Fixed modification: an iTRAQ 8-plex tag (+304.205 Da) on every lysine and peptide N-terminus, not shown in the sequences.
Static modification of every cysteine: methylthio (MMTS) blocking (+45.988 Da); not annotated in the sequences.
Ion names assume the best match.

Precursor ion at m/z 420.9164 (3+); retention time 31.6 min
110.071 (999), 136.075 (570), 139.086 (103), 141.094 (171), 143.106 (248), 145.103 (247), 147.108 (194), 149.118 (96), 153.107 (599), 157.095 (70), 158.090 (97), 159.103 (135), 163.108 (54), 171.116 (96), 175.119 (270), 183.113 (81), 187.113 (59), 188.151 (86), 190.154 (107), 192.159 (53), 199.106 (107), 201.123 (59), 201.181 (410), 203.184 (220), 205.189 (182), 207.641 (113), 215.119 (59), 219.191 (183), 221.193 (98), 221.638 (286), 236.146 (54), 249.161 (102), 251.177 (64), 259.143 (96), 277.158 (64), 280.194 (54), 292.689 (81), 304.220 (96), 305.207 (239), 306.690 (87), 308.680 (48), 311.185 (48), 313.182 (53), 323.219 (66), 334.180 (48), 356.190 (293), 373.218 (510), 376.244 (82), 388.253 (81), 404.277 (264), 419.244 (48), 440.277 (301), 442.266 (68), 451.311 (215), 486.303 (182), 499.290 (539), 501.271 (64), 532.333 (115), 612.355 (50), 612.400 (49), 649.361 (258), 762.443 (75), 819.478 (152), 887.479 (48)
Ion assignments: [(175.119, "y1"), (373.218, "y3"), (187.113, "y3^2"), (486.303, "y4"), (649.361, "y5"), (762.443, "y6"), (819.478, "y7"), (442.266, "b1"), (221.638, "b1^2"), (499.290, "b2"), (306.690, "b3^2"), (158.090, "y1-NH3"), (259.143, "y2-NH3"), (356.190, "y3-NH3"), (199.106, "internal PT"), (110.071, "imm H"), (136.075, "imm Y")]
Candidate sequences:
1) HGLYLPTR (confidence 99%)
Modified residues: only the fixed ones
Theoretical neutral mass: 1259.7293 Da
Error: -1.5 ppm
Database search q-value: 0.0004
Source protein: Fatty acid synthase (FASN, P49327)
Location: 1044-1051
Organism: Homo sapiens
Observed mass: 1259.727 Da
Order not shown by the fragments: P6-T7

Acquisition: Species sampled: Homo sapiens. Experimental condition: strain: Calu-3; material: cells. Proteins were subjected to digestion with trypsin. The spectra were recorded on TripleTOF 5600.